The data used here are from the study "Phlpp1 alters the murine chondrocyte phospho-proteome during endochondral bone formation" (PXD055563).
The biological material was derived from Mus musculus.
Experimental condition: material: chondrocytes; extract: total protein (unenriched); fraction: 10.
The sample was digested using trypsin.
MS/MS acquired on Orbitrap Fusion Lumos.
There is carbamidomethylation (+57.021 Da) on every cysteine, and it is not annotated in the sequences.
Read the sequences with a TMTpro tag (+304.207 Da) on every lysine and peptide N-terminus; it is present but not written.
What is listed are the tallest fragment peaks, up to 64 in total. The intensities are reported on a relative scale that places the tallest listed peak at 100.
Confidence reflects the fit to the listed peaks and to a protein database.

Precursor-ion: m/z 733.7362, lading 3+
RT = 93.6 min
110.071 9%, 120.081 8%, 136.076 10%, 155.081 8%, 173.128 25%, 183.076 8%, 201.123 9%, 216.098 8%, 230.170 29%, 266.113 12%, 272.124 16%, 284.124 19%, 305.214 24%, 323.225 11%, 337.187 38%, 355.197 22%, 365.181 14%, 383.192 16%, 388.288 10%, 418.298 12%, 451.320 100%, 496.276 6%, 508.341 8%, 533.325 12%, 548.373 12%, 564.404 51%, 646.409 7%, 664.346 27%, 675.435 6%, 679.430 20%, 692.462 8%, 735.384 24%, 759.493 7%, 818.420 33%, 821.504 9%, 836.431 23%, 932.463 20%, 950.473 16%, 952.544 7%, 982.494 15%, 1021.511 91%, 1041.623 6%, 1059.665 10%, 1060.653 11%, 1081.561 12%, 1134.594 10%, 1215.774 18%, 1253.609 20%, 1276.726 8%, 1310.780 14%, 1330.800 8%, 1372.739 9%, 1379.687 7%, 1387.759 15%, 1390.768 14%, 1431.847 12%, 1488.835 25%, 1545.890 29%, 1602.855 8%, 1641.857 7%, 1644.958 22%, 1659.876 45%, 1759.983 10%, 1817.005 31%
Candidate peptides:
  ETEATNAILMEQIK: very likely
Modifications: only the fixed ones
Elemental formula: C83[13C]14H165N19[15N]4O31S
Monoisotopic mass: 2198.2114 Da
Backbone bonds with an ion: 11 of 13
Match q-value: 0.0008
Protein: GRIP and coiled-coil domain-containing protein 2 (Gcc2, Q8CHG3)
Position in protein: 1577-1590
Measured neutral mass: 2198.187 Da
Interpreted peaks:
305.214	whole tag
451.320	y(1)
564.404	y(2)
664.346	b(3)
675.435	y(3)-NH3
692.462	y(3)
735.384	b(4)
818.420	b(5)-H2O
821.504	y(4)
836.431	b(5)
932.463	b(6)-H2O
950.473	b(6)
952.544	y(5)
1021.511	b(7)
1134.594	b(8)